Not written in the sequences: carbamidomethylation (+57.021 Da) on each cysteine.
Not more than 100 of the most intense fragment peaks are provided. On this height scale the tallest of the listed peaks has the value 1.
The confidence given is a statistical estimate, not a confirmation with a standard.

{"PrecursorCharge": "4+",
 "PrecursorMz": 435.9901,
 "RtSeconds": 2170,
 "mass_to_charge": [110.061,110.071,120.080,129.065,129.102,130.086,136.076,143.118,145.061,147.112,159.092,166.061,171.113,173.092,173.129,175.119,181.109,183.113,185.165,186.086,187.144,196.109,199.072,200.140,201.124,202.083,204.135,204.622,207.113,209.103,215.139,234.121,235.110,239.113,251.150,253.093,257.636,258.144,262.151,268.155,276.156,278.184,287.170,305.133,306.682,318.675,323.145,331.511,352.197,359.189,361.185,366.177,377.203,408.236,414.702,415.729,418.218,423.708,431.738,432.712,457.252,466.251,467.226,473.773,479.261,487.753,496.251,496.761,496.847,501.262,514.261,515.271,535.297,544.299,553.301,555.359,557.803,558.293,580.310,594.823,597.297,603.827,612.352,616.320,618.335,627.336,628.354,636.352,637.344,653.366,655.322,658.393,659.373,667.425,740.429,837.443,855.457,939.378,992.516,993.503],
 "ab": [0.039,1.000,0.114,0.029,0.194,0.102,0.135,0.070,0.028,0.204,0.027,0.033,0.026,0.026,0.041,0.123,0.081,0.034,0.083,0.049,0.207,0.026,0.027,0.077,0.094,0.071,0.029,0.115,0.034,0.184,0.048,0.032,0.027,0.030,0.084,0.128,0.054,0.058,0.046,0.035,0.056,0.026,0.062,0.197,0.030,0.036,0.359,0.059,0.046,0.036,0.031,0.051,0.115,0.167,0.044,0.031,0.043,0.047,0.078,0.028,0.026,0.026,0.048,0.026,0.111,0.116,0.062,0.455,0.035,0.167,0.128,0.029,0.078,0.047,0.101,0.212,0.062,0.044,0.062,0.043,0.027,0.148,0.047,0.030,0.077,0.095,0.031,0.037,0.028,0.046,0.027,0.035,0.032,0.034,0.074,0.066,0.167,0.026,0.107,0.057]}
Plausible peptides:
1. HANIVTLHDIIHTEK (confidence 99%)
Molecular formula: C77H125N23O23 | Calculated mass: 1739.9319 Da | Intensity explained: 69% | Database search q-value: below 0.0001
Labelled peaks: 147.11 [y1]; 276.16 [y2]; 377.20 [y3]; 514.26 [y4]; 257.64 [y4 2+]; 740.43 [y6]; 855.46 [y7]; 992.52 [y8]; 496.76 [y8 2+]; 331.51 [y8 3+]; 553.30 [y9 2+]; 603.83 [y10 2+]; 653.37 [y11 2+]; 209.10 [b2]; 323.15 [b3]; 535.30 [b5]; 268.16 [b5 2+]; 636.35 [b6]; 318.68 [b6 2+]; 501.26 [b9 2+]; 557.80 [b10 2+]; 129.10 [y1-H2O]; 130.09 [y1-NH3]; 258.14 [y2-H2O]; 359.19 [y3-H2O]; 496.25 [y4-H2O]; 837.44 [y7-H2O]; 487.75 [y8-H2O 2+]; 544.30 [y9-H2O 2+]; 594.82 [y10-H2O 2+]; 305.13 [b3-H2O]; 418.22 [b4-H2O]; 618.34 [b6-H2O]; 181.11 [a2]; 431.74 [parent-NH3 4+]; 173.13 [VT-CO internal]; 183.11 [VT-H2O internal]; 186.09 [AN internal]; 187.14 [TL-CO internal]; 201.12 [VT internal]; 215.14 [TL internal]; 239.11 [HT internal]; 251.15 [LH internal]; 253.09 [HD internal]; 352.20 [TLH internal]; 366.18 [LHD internal]; 467.23 [TLHD internal]; 479.26 [LHDI internal]; 110.07 [imm H]

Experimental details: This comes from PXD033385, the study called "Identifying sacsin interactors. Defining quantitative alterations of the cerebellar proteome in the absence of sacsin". The study's record names Homo sapiens and Mus musculus. The sample: strain: C57BL/6; material: cerebellum; genotype: wild type; extract: whole tissue lysate (8 M urea); method: Orbitrap Exploris 480. Protease for the digest: trypsin. The spectra were recorded with HCD fragmentation.